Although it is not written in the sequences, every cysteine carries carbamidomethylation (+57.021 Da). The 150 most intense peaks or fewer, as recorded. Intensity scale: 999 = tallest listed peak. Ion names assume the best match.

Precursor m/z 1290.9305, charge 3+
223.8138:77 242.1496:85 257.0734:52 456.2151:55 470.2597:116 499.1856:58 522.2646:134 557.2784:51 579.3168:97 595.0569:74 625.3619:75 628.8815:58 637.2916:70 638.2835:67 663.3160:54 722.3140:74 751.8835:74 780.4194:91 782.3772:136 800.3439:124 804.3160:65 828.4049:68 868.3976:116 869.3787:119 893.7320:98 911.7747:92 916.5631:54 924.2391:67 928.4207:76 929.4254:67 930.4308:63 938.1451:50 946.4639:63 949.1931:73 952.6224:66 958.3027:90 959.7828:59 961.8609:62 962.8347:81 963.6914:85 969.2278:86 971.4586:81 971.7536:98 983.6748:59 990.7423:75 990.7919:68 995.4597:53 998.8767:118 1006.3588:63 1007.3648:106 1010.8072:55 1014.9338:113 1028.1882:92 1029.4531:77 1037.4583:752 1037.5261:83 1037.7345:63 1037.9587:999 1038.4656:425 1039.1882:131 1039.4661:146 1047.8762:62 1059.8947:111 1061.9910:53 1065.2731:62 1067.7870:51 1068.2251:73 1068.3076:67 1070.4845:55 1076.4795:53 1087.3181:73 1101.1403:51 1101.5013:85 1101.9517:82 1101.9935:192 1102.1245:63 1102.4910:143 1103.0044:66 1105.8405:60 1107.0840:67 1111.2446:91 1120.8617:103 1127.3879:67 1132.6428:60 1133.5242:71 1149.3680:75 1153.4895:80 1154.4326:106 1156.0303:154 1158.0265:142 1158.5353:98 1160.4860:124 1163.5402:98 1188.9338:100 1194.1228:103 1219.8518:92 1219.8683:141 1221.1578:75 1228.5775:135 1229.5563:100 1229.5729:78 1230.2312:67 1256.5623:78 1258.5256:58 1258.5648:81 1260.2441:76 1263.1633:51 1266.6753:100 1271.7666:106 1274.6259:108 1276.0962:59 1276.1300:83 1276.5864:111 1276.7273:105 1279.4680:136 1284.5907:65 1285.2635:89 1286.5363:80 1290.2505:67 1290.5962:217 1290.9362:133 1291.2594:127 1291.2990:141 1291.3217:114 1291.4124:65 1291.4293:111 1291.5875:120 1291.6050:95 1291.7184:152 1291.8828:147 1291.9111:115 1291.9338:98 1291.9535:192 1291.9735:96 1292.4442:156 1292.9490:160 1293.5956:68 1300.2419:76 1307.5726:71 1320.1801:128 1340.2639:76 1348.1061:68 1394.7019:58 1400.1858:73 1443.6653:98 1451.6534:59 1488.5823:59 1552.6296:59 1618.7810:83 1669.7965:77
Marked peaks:
- y4, 522.2646
- y5 +D, 637.2916
- y6 +Y, 800.3439
- y7 +Q, 928.4207
- y17^2, 1037.4583
- y18^2 +Q, 1101.5013
- y19^2 +L, 1158.0265
- b4, 470.2597
- prec-H2O^3, 1284.5907
- prec^3, 1290.5962
- y7 13C, 929.4254
- y7 13C2, 930.4308
- y17^2 13C, 1037.9587
- y17^2 13C2, 1038.4656
- y18^2 13C, 1101.9935
- y18^2 13C2, 1102.4910
- y19^2 13C, 1158.5353
- prec^3 13C, 1290.9362
- prec^3 13C2, 1291.2594
Top candidate: NLELSPEGEEQESLLQPDQPSPEFTFQYDPSYR selected as M+1
Certainty: likely

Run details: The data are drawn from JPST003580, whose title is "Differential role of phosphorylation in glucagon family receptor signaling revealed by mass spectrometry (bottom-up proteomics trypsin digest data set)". Taxonomy: Homo sapiens. Conditions of this sample: strain: FreeStyle 293-F; material: cells; treatment: vehicle (DMSO); time: 10 min. Proteolysis: trypsin.